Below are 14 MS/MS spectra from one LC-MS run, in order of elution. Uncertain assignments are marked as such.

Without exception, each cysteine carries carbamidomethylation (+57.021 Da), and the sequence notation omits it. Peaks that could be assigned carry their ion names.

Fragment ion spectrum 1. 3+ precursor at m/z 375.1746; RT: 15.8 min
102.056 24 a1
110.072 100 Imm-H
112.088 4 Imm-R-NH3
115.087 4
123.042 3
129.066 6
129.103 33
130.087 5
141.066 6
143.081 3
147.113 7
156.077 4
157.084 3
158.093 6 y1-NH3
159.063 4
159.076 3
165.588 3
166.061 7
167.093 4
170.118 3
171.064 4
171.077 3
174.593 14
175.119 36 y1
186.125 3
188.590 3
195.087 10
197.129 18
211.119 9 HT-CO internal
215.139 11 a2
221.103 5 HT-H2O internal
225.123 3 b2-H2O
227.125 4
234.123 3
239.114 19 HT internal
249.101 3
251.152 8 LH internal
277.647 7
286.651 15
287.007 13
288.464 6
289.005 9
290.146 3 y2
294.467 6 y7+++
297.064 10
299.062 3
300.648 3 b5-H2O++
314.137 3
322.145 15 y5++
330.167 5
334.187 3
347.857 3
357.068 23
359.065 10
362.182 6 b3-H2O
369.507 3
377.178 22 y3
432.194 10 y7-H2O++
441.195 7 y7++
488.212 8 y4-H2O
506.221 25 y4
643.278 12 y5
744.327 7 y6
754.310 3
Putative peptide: ELHTHESDR, 99%
Modified residues: none
Precursor mass error: -3.0 ppm
Backbone bonds with an ion: 7 of 8
Precursor neutral mass: 1122.502 Da

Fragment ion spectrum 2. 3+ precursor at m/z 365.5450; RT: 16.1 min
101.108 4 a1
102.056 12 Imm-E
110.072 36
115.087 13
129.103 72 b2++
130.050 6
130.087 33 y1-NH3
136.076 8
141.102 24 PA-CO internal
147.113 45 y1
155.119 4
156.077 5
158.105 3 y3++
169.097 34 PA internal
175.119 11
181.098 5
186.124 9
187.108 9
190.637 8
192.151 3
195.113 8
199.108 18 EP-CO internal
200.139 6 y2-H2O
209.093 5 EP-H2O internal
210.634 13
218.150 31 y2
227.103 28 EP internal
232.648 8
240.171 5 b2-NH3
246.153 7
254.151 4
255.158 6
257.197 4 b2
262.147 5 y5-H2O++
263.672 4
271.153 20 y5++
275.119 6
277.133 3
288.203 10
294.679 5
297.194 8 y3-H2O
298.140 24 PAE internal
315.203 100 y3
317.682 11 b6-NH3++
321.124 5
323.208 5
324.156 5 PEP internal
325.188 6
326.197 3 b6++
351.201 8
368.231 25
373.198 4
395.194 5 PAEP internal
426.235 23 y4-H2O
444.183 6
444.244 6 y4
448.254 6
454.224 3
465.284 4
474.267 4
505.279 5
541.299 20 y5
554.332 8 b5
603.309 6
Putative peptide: KKPAEPEPAK, 99%
Modified residues: none
Precursor mass error: +0.0 ppm
Backbone bonds with an ion: 6 of 9
Precursor neutral mass: 1093.613 Da

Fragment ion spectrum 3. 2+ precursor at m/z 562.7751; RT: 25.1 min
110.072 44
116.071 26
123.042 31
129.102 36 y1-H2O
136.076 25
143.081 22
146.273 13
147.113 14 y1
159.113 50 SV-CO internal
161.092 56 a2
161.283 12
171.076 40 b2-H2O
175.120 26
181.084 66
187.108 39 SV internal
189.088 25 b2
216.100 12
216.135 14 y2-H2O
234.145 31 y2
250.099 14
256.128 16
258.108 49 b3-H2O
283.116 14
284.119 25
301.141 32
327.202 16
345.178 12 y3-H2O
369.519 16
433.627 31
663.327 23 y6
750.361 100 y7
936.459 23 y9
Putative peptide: TSSVSVSNESK, 90%
Modified residues: none
Precursor mass error: -0.0 ppm
Backbone bonds with an ion: 5 of 10
Precursor neutral mass: 1123.536 Da

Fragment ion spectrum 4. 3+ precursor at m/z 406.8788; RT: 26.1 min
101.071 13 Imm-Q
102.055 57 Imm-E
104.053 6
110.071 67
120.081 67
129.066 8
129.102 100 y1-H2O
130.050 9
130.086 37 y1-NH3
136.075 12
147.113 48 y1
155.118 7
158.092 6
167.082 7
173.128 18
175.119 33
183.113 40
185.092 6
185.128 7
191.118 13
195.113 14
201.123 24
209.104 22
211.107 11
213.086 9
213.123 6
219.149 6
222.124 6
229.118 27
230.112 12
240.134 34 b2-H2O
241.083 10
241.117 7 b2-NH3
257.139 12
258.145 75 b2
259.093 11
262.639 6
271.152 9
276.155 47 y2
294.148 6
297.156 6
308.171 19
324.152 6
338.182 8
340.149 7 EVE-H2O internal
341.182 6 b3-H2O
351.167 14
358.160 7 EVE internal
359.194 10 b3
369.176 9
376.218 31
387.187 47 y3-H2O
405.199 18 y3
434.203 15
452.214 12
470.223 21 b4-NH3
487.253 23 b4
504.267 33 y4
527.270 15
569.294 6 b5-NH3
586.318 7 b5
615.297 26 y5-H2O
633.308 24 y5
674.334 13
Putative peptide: KETQVEVEEK, 99%
Modified residues: none
Precursor mass error: +0.5 ppm
Backbone bonds with an ion: 8 of 9
Precursor neutral mass: 1217.615 Da

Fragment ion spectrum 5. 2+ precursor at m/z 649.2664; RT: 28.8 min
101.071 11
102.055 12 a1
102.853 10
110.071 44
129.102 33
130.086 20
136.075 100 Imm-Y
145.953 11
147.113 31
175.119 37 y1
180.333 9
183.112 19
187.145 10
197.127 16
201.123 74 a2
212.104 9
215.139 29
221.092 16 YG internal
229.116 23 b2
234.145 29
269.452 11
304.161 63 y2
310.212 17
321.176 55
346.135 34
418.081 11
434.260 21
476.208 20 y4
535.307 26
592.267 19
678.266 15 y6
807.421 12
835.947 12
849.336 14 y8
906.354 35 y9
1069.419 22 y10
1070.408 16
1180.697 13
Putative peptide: EVYGGNSDGDER, 95%
Modified residues: none
Precursor mass error: -2.8 ppm
Backbone bonds with an ion: 7 of 11
Precursor neutral mass: 1296.518 Da

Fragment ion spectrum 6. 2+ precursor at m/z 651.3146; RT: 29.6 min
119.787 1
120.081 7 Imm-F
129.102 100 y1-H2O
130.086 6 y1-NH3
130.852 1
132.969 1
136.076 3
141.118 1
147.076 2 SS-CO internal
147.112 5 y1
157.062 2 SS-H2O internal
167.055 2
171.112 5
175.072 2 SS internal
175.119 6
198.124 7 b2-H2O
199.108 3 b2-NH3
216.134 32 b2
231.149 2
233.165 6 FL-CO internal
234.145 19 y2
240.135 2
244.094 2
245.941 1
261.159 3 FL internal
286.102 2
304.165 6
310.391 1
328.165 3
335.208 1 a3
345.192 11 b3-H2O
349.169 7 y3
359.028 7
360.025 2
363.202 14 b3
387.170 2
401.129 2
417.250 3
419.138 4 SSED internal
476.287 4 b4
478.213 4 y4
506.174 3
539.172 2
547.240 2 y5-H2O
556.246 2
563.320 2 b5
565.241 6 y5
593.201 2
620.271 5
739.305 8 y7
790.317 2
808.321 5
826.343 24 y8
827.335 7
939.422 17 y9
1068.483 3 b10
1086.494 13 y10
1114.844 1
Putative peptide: SKFLSSSSEDSK, 99%
Modified residues: none
Precursor mass error: -0.0 ppm
Backbone bonds with an ion: 9 of 11
Precursor neutral mass: 1300.615 Da

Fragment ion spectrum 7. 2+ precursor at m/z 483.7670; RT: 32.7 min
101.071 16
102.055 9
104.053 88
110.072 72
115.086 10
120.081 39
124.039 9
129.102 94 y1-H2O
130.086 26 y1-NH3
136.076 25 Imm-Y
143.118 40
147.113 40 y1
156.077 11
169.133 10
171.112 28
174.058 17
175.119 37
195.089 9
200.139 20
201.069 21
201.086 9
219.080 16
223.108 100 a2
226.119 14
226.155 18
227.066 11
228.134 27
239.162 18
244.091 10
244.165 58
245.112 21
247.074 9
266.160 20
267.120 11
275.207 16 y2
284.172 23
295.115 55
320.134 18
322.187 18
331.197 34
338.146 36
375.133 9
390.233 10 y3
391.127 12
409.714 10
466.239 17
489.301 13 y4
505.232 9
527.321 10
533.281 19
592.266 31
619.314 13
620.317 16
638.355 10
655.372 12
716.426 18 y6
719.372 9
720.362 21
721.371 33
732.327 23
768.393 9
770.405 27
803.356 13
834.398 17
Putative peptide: YSNLVDKK, 85%
Modified residues: none
Precursor mass error: +1.3 ppm
Backbone bonds with an ion: 5 of 7
Precursor neutral mass: 965.519 Da

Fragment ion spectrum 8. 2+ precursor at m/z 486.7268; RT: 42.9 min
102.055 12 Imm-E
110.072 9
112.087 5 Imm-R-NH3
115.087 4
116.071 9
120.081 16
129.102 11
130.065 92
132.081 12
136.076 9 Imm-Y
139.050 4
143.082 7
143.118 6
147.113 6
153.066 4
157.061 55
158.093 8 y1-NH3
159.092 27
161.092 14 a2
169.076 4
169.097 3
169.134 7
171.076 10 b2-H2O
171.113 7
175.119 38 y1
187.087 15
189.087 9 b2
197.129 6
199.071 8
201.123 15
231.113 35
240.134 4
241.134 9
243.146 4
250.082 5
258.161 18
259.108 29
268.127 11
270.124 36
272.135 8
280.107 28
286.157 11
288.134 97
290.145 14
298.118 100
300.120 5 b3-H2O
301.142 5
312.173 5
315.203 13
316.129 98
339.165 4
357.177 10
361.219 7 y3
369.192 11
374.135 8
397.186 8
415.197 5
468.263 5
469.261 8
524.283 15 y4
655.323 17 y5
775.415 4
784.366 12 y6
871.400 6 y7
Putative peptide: TSEMYSVR, 90%
Modified residues: none
Precursor mass error: +0.8 ppm
Backbone bonds with an ion: 6 of 7
Precursor neutral mass: 971.439 Da

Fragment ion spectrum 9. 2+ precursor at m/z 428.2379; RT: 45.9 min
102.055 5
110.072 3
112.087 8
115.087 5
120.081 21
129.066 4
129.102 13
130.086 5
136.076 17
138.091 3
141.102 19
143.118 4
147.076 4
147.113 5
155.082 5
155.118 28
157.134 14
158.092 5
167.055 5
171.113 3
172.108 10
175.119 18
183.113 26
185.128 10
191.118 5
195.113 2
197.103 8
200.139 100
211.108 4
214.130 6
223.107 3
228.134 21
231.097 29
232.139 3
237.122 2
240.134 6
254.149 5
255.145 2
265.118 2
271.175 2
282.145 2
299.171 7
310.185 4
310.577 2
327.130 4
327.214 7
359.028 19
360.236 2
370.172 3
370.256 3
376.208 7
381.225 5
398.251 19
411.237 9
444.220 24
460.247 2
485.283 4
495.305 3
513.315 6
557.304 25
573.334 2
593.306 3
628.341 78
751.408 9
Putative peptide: unknown
Precursor neutral mass: 854.461 Da

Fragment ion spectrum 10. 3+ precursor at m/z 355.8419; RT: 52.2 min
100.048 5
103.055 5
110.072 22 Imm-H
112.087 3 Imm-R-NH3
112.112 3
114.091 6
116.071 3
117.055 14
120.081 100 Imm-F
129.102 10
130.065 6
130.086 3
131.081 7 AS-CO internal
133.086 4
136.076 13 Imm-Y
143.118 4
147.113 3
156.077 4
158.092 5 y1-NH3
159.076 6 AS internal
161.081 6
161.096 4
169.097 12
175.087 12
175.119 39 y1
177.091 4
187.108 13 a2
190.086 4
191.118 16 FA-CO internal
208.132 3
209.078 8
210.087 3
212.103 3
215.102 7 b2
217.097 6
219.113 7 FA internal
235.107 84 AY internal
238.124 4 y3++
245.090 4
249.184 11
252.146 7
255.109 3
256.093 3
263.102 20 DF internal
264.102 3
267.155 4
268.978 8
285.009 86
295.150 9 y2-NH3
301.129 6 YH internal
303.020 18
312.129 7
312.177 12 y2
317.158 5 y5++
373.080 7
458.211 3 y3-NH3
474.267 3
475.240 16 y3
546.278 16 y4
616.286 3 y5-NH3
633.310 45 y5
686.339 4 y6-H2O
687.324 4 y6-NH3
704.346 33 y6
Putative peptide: VDFASAYHR, 99%
Modified residues: none
Precursor mass error: -0.1 ppm
Backbone bonds with an ion: 7 of 8
Precursor neutral mass: 1064.504 Da

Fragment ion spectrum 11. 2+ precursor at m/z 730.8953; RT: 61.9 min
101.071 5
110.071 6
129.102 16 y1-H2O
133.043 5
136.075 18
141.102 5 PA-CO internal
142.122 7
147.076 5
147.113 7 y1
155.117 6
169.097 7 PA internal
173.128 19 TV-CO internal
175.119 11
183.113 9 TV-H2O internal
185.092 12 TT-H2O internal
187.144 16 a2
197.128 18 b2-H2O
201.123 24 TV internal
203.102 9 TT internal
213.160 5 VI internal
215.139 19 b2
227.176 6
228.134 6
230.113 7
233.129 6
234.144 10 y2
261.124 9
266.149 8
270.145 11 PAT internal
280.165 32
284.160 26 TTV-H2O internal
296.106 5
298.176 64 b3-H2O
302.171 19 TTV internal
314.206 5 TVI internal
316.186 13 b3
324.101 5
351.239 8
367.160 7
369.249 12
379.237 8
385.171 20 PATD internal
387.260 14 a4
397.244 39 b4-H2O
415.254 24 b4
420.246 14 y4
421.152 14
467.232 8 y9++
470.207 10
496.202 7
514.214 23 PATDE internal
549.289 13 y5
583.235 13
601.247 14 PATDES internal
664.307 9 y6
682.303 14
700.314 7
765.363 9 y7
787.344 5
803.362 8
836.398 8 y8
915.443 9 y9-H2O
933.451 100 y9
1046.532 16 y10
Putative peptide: ITTVIPATDESVSK, 99%
Modified residues: none
Precursor mass error: -0.6 ppm
Backbone bonds with an ion: 11 of 13
Precursor neutral mass: 1459.776 Da

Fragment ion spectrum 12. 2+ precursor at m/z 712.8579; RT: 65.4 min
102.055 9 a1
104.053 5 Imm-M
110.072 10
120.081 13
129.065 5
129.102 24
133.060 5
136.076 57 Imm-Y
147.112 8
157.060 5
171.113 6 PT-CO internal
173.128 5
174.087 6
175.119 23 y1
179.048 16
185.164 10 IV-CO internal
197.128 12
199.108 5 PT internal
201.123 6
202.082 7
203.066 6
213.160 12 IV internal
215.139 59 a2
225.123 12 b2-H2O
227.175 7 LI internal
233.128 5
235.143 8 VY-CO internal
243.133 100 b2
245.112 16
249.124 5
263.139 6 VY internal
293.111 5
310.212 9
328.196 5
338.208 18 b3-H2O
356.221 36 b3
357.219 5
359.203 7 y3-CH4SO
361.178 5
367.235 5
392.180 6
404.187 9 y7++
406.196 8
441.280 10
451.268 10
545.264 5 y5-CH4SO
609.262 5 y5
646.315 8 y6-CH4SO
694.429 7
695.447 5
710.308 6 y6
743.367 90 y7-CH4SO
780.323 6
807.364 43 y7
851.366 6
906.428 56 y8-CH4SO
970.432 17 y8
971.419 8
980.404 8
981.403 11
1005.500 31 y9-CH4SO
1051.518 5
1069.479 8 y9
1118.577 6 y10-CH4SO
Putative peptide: ELIVYPTGETM(ox)R, 99%
Modified residues: oxidation on M11
Precursor mass error: -0.3 ppm
Backbone bonds with an ion: 7 of 11
Precursor neutral mass: 1423.701 Da

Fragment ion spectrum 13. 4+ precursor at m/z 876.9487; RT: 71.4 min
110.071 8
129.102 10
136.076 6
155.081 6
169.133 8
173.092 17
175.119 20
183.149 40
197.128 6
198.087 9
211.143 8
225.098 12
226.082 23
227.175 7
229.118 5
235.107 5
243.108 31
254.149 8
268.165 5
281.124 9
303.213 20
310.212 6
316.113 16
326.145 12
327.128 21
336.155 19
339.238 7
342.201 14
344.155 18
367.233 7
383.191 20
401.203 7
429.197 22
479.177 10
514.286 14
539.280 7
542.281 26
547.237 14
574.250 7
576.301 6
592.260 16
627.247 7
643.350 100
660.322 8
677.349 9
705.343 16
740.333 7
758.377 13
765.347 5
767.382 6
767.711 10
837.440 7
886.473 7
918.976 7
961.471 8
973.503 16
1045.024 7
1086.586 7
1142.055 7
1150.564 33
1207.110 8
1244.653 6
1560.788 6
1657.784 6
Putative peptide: no confident match
Precursor neutral mass: 3503.766 Da

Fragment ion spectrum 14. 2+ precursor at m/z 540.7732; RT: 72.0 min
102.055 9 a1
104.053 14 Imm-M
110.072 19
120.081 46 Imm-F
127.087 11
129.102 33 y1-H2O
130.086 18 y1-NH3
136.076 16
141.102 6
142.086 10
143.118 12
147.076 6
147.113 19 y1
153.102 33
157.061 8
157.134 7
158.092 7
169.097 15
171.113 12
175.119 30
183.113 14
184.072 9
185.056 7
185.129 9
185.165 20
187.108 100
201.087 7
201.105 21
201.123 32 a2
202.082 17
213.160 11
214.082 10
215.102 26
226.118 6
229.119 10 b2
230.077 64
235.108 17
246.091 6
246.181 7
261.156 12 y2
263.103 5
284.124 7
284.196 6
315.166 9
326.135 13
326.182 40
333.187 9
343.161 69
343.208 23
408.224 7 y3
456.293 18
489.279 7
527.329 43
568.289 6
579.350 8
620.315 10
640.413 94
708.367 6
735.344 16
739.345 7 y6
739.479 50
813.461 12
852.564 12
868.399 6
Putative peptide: EVLAEMFNK, 90%
Modified residues: none
Precursor mass error: -0.3 ppm
Backbone bonds with an ion: 5 of 8
Precursor neutral mass: 1079.532 Da

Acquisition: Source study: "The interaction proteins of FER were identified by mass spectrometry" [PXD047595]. The biological material was derived from Arabidopsis thaliana. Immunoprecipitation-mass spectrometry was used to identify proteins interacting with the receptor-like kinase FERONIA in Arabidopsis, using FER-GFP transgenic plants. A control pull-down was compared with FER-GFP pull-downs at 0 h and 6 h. Digested with trypsin. Setup: Q Exactive Plus, HCD.